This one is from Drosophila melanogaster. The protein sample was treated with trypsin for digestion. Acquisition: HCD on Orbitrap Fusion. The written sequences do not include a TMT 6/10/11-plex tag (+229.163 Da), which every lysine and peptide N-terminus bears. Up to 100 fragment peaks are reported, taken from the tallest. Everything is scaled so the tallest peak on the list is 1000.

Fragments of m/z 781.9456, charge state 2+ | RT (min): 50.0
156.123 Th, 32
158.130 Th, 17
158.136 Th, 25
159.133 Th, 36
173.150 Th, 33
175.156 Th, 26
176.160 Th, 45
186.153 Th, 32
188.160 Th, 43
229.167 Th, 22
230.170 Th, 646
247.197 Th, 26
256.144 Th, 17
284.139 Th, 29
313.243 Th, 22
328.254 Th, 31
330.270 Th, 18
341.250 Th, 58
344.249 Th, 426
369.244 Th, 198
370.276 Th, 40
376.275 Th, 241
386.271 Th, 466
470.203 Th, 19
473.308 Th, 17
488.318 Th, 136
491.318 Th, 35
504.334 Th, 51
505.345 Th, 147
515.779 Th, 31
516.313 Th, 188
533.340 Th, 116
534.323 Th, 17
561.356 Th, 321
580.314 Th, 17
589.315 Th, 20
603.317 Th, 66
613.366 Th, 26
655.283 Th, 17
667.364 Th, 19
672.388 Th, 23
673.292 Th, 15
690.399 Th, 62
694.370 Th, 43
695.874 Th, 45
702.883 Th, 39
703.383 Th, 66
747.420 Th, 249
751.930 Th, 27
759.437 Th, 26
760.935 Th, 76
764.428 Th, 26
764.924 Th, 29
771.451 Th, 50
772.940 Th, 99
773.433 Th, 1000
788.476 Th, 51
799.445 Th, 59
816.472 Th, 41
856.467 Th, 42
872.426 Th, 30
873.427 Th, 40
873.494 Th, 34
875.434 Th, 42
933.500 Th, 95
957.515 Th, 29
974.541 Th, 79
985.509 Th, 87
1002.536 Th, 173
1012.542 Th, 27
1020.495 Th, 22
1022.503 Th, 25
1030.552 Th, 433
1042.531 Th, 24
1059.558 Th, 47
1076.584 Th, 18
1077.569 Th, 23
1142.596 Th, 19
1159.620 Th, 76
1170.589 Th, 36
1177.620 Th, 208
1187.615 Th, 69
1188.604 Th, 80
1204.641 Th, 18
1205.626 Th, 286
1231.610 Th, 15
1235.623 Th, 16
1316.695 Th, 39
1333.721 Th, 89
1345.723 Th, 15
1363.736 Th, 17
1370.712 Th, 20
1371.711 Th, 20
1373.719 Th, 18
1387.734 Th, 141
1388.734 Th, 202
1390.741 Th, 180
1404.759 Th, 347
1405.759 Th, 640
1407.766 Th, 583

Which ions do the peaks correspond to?
376.275 y1 +K, 504.334 y2 +Q, 561.356 y3 +G, 690.399 y4 +E, 747.420 y5 +G, 933.500 y6 +W, 1030.552 y7 +P, 515.779 y7++, 1177.620 y8 +F, 589.315 y8++, 386.271 b1 +R, 533.340 b2 +F, 816.472 b4 +PW, 873.494 b5 +G, 1002.536 b6 +E, 1059.558 b7 +G, 1187.615 b8 +Q, 672.388 y4-H2O, 1012.542 y7-H2O, 1159.620 y8-H2O, 580.314 y8-H2O++, 516.313 b2-NH3, 613.366 b3-NH3, 799.445 b4-NH3, 856.467 b5-NH3, 985.509 b6-NH3, 1042.531 b7-NH3, 1170.589 b8-NH3, 505.345 a2, 788.476 a4, 974.541 a6, 772.940 prec-H2O++, 773.433 prec-NH3++, 256.144 internal PW-CO, 284.139 internal PW, 470.203 internal PWGE, 655.283 internal PWGEGQ, 230.170 tag ion

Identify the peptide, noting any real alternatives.
RFPWGEGQK, confident, 99%